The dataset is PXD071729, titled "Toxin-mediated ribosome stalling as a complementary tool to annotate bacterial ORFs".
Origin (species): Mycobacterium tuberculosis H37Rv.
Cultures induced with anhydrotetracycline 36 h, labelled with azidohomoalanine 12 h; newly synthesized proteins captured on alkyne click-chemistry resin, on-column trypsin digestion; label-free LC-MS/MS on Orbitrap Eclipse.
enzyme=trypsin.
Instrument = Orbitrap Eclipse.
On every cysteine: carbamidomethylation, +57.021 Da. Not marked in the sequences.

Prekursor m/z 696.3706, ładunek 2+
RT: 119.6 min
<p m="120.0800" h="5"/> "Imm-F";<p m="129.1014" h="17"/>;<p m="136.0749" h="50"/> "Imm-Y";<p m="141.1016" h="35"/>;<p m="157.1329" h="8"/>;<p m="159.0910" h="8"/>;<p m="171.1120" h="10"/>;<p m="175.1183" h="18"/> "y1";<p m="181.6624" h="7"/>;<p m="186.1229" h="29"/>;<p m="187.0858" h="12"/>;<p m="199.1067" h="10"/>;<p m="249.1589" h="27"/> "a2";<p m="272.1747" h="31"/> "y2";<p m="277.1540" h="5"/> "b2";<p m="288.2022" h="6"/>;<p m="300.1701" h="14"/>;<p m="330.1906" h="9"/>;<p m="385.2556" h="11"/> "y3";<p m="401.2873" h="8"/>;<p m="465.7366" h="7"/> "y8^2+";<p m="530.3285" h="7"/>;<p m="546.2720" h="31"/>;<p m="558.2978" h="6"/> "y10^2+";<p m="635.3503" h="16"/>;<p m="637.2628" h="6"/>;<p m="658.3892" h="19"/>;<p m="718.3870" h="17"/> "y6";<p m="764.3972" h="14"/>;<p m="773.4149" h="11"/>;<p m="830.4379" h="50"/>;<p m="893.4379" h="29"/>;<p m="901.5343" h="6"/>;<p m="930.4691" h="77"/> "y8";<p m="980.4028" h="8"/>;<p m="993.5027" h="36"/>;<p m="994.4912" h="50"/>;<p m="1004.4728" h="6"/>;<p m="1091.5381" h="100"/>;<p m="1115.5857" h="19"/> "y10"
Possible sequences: {"YIGKPDFADLPR": "99%"}
PTMs: none
Chemical formula: C65H98N16O18
Explained intensity: 33%
Cleavages seen: 6 of 11
Stretches of unproven order: Y1-I2, G3-K4, P5-D6, F7-D9
Apparently also in the isolation window: ALECYLDDIYGDQEILR (3+, m/z 696.00): y2 288.20, y3 401.29, y4 530.33, b5 637.26, y5 658.39, y6 773.41, y7 830.44, b8 980.40, y8 993.50